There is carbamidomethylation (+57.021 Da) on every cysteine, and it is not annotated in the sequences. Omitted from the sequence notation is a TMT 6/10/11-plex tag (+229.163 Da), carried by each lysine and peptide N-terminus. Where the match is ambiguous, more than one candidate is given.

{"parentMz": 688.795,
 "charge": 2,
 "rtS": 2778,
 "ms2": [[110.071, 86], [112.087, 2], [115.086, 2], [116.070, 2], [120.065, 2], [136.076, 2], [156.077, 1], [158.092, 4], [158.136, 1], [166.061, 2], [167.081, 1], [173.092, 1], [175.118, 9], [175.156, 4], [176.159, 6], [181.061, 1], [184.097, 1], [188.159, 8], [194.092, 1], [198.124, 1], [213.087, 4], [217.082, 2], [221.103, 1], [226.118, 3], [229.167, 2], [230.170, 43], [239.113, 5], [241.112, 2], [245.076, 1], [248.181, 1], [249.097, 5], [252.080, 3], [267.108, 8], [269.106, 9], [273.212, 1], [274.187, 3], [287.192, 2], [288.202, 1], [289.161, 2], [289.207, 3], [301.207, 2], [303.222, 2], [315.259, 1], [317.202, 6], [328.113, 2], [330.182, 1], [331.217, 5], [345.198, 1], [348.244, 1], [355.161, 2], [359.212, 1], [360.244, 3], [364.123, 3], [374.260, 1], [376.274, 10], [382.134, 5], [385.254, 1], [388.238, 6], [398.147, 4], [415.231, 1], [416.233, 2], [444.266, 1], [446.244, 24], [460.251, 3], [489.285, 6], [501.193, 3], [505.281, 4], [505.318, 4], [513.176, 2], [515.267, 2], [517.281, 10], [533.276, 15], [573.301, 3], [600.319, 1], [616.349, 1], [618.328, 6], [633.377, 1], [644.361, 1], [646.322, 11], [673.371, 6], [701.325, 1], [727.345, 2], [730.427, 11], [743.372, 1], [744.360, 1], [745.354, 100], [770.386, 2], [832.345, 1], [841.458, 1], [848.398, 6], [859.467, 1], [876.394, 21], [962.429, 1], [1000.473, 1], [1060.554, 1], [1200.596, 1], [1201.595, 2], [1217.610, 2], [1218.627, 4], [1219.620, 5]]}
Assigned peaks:
- y1, 120.065
- y4, 501.193
- b1, 331.217
- b2, 446.244
- b3, 533.276
- b5, 745.354
- b6, 876.394
- y2-H2O, 217.082
- b3-H2O, 515.267
- b5-H2O, 727.345
- a1, 303.222
- a3, 505.281
- a6, 848.398
- internal-PD, 213.087
- internal-HE-CO, 239.113
- internal-MH-CO, 241.112
- internal-ED, 245.076
- internal-HE-H2O, 249.097
- internal-HE, 267.108
- internal-MH, 269.106
- internal-HED-H2O, 364.123
- internal-HED, 382.134
- internal-MHE, 398.147
- internal-DMHE, 513.176
- H immonium, 110.071
- intact tag, 230.170
Best hit: TDSPDMHEDT - very strong, 98%
Molecular formula: C52[13C]4H86N13[15N]O24S; Species: Homo sapiens; Observed mass: 1375.575 Da; Order taken from the database: P4-D5, H7-D9
Apparently also in the isolation window: SAEEPQEK, 2+, precursor 688.38. Ions: y1 376.274, b2 388.238, y2 505.318, b3 517.281, y3 633.377, b4 646.322, y4 730.427, b5 743.372, y5 859.467, b7 1000.473

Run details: Sample from Homo sapiens. Conditions of this sample: strain: KKU-213; material: biliary tract cancer cells; extract: whole proteome. Protein cleavage by trypsin. The instrument was Q Exactive.